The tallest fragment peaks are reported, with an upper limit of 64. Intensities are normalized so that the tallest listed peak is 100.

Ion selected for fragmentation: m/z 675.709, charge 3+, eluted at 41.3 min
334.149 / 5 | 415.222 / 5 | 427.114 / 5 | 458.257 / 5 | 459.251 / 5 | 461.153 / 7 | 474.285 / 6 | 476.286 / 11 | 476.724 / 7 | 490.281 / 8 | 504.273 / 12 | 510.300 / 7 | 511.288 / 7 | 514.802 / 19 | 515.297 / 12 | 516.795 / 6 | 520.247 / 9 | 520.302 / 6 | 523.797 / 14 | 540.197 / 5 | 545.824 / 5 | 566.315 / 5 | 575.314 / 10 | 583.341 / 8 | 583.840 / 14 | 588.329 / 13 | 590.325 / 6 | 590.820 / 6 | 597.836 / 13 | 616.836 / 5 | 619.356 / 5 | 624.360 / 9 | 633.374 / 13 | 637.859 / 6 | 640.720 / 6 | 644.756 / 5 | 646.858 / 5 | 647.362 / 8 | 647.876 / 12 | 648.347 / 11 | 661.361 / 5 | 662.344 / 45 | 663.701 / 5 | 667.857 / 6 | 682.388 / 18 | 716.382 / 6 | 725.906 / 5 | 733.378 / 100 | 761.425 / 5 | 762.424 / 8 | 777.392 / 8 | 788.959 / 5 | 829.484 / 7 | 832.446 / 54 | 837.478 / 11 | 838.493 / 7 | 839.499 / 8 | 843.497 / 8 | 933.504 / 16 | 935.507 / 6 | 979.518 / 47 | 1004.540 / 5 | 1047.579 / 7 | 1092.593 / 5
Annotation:
y7+ 733.38
y8+ 832.45
y9+ 979.52
y6+ 662.34
b10-H2O++ 514.80
b13++ 682.39
b9+ 933.50
b10++ 523.80
b11-H2O++ 588.33
b10-NH3++ 515.30
y4+ 504.27
y16++ 837.48
b6+ 648.35
y5+ 575.31
b5+ 520.25
b12-H2O++ 637.86
b14++ 725.91
b3-H2O+ 334.15
b9-H2O++ 458.26
y15++ 788.96
b12++ 646.86
b7+ 761.43
y10+ 1092.59
Top candidate: DVHPAKIATIFVASAETVR
Reliability: high, 99%
Molecular formula: C91H149N25O27
Backbone bonds with an ion: 12 of 18
Species: Mycobacterium phage
Neutral mass: 2024.105 Da
Residues the ladder does not order: D1-H3, A8-T9, E16-R19

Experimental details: Organism of origin: Mycobacterium phage Bxb1. The protease used was trypsin. The instrument used was timsTOF Pro 2.